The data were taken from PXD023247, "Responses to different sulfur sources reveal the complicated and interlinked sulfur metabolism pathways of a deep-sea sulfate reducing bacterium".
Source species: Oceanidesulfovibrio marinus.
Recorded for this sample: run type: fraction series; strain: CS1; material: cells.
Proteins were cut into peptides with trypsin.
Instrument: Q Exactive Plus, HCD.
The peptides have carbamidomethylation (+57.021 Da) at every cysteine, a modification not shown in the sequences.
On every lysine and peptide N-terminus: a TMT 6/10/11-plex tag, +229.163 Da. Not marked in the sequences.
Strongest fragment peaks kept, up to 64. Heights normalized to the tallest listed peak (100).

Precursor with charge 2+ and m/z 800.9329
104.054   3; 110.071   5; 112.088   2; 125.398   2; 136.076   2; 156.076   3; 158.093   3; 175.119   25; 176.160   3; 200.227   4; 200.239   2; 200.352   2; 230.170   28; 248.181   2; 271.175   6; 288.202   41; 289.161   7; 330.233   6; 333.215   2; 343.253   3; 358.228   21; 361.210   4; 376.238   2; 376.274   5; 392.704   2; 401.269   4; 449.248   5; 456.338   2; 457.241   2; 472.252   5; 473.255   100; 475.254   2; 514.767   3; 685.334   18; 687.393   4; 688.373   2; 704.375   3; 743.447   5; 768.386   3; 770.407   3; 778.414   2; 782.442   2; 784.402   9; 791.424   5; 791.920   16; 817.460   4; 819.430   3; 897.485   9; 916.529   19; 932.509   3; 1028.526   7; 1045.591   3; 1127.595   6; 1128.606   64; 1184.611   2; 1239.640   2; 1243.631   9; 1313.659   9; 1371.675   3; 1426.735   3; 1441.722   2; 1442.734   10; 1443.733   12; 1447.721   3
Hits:
  QDPDVIMVGEIR, probability 0.55
  QDPDVLMVGEIR, probability 0.45
Precursor neutral mass: 1599.851 Da
Ions assigned for the leading candidate: 175.119 (y1), 288.202 (y2), 704.375 (y6), 817.460 (y7), 916.529 (y8), 1128.606 (y10), 1243.631 (y11), 358.228 (b1), 473.255 (b2), 685.334 (b4), 784.402 (b5), 897.485 (b6), 1028.526 (b7), 1127.595 (b8), 1184.611 (b9), 1313.659 (b10), 1426.735 (b11), 158.093 (y1-NH3), 271.175 (y2-NH3), 457.241 (y4-NH3), 330.233 (a1), 791.920 (prec-H2O++), 104.054 (imm M), 112.088 (imm R-NH3), 230.170 (tag ion)